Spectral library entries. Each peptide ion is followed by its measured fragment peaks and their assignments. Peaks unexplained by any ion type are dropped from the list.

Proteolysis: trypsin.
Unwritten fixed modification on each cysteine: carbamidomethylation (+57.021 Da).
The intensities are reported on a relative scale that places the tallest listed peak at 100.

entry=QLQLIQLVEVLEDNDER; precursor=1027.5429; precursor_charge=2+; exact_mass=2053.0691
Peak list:
175.12;5.4 "y1"
214.15;8.5 "a2"
224.14;6.4 "b2-H2O"
225.12;3.4 "b2-NH3"
242.15;32.7 "b2"
304.16;42.0 "y2"
352.20;10.8 "b3-H2O"
353.18;78.6 "b3-NH3"
355.23;20.8 "int. LQL"
359.12;1.9 "int. EDN"
370.21;51.3 "b3"
455.30;4.2 "a4"
465.28;20.0 "b4-H2O"
466.27;57.4 "b4-NH3"
468.32;2.2 "int. LQLI"
483.29;43.7 "b4"
533.23;27.6 "y4"
568.38;2.6 "a5"
578.37;4.3 "b5-H2O"
579.35;38.0 "b5-NH3"
596.37;18.0 "b5"
648.26;16.4 "y5"
706.43;4.1 "b6-H2O"
707.41;5.5 "b6-NH3"
724.44;3.9 "b6"
777.31;28.2 "y6"
820.50;21.5 "b7-NH3"
837.51;3.0 "b7"
890.39;58.6 "y7"
989.46;29.4 "y8"
1100.49;3.2 "y9-H2O"
1118.50;86.8 "y9"
1217.57;93.3 "y10"
1330.65;85.2 "y11"
1440.69;7.2 "y12-H2O"
1441.68;41.4 "y12-NH3"
1458.71;100.0 "y12"
1571.80;67.2 "y13"
1684.88;34.1 "y14"
$$$$
Chance of being right: 99%

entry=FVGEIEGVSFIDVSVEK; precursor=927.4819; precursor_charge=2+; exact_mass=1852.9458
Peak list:
130.09;6.3 "y1-NH3"
187.07;8.3 "int. GE"
219.15;75.3 "a2"
247.14;21.9 "b2"
300.16;22.4 "int. GEI"
304.17;13.9 "b3"
433.21;20.6 "b4"
462.26;31.7 "y4"
561.33;12.7 "y5"
1023.54;94.1 "y9"
1179.63;100.0 "y11"
1308.68;70.1 "y12"
1607.82;22.9 "y15"
$$$$
Chance of being right: 99%

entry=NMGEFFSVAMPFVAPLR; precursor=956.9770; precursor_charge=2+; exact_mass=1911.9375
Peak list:
218.10;4.3 "a2"
246.09;6.3 "b2"
385.26;5.5 "y3"
799.48;58.7 "y7"
930.53;14.8 "y8"
1001.55;100.0 "y9"
1187.66;35.1 "y11"
1334.74;18.3 "y12"
1481.80;8.0 "y13"
$$$$
Chance of being right: 99%